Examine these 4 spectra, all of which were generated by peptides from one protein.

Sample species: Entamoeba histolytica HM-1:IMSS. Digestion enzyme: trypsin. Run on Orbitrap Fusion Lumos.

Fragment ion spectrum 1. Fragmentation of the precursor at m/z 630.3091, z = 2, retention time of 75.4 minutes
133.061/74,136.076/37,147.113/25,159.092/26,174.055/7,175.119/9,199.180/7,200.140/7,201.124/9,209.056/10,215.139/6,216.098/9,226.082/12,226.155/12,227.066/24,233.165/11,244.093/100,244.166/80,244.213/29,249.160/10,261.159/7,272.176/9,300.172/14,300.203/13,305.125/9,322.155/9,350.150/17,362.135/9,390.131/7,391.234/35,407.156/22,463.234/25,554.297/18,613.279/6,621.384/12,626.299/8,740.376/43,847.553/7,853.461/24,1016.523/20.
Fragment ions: 136.076 -> Y immonium; 147.113 -> y1; 159.092 -> W immonium; 216.098 -> a2; 226.082 -> b2-H2O; 226.155 -> y2-H2O; 227.066 -> b2-NH3; 244.093 -> b2; 244.166 -> y2; 272.176 -> int. IW-CO; 300.172 -> int. IW; 322.155 -> int. WY-CO; 350.150 -> int. WY; 390.131 -> b3-NH3; 391.234 -> y3; 407.156 -> b3; 463.234 -> int. YIW; 554.297 -> y4; 626.299 -> int. YIWY; 740.376 -> y5; 853.461 -> y6; 1016.523 -> y7
Sequence: DQYIWYFPK
Reliability: confident

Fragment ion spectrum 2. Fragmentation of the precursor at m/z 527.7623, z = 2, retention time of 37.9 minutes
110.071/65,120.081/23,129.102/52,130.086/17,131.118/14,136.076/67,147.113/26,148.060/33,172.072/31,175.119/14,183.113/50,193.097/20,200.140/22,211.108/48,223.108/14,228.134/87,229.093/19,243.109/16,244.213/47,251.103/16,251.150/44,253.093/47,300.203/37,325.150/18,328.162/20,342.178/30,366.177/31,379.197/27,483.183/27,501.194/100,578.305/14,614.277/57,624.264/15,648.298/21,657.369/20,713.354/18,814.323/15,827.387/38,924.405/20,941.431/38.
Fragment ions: 110.071 -> H immonium; 148.060 -> y1; 200.140 -> a2; 211.108 -> b2-NH3; 228.134 -> b2; 229.093 -> int. NN; 251.103 -> y4^2; 251.150 -> int. LH; 253.093 -> int. HD; 325.150 -> b3-NH3; 328.162 -> int. NNV; 342.178 -> b3; 366.177 -> int. LHD; 483.183 -> y4-H2O; 501.194 -> y4; 614.277 -> y5; 827.387 -> y7; 924.405 -> y8-NH3; 941.431 -> y8
Sequence: LNNVLHDTE
Reliability: confident

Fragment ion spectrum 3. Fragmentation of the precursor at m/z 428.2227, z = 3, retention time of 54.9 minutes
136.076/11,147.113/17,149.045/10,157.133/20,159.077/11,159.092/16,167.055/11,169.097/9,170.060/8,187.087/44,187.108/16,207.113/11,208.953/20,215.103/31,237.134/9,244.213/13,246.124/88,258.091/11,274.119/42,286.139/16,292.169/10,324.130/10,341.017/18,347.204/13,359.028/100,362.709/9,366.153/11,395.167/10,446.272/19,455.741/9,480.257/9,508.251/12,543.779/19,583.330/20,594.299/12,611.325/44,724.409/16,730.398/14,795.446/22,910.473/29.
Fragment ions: 147.113 -> y1; 159.092 -> W immonium; 246.124 -> a2; 274.119 -> b2; 286.139 -> int. VDA; 362.709 -> y6^2; 366.153 -> int. NNH; 455.741 -> y8^2; 480.257 -> y4-NH3; 594.299 -> y5-NH3; 611.325 -> y5; 724.409 -> y6; 795.446 -> y7; 910.473 -> y8
Sequence: SWVDAINNHVK
Reliability: confident
Likely also present: IAGEHLPC(+57.02)VFHVTAR [z=4] - 347.204 -> y3; 446.272 -> y4; 508.251 -> b5; 583.330 -> y5; 730.398 -> y6

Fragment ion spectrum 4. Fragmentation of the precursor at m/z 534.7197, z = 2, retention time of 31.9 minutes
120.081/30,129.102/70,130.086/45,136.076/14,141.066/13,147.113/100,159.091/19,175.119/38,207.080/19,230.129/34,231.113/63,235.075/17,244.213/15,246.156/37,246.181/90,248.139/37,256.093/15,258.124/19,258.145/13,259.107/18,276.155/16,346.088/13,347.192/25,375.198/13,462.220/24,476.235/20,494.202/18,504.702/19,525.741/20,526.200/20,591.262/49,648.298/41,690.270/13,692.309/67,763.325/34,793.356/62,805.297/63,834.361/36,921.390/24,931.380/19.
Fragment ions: 129.102 -> y1-H2O; 130.086 -> y1-NH3; 147.113 -> y1; 159.091 -> W immonium; 207.080 -> a2; 235.075 -> b2; 258.145 -> y2-H2O; 276.155 -> y2; 347.192 -> y3; 462.220 -> y4; 526.200 -> parent-NH3^2; 648.298 -> y5; 763.325 -> y6; 834.361 -> y7; 921.390 -> y8
Sequence: M(+15.99)SADWDAEK
Reliability: confident
Likely also present: QFTTDDDVK [z=2] - 246.181 -> y2; 476.235 -> y4; 591.262 -> y5; 692.309 -> y6; 793.356 -> y7

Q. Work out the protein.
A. Pleckstrin homology (PH) domain containing protein (EHI_117920, C4LYX6).

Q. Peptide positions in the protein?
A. DQYIWYFPK (73-81), SWVDAINNHVK (132-142), MSADWDAEK (379-387), LNNVLHDTE (409-417).

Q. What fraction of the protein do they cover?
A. In residues: 38 of 417, or 9%.